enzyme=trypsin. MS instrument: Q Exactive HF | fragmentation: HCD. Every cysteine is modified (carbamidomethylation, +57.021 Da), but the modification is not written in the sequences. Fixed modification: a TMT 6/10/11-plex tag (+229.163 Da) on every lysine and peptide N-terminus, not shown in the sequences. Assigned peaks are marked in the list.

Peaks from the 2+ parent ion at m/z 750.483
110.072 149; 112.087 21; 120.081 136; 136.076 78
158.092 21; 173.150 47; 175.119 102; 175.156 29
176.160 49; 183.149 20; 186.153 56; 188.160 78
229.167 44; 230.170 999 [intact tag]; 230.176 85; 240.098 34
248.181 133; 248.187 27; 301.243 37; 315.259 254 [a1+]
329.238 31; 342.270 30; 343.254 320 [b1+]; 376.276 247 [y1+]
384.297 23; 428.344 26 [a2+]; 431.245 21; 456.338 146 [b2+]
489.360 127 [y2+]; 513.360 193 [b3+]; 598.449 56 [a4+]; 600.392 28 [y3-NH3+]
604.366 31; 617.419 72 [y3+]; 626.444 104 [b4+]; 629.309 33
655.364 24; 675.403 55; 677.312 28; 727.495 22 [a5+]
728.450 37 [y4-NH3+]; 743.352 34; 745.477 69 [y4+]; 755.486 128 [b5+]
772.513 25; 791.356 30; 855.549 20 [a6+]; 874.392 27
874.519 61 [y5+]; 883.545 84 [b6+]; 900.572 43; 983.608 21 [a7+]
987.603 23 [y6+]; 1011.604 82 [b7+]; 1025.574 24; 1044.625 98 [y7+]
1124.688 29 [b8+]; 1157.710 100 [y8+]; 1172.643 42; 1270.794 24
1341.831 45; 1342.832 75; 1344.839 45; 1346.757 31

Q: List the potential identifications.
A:
1) ILGLEQQLK, secure, 99%

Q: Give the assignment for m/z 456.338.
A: Peak at m/z 456.338, assigned b2+: the first 2 residues (IL), charge 1+.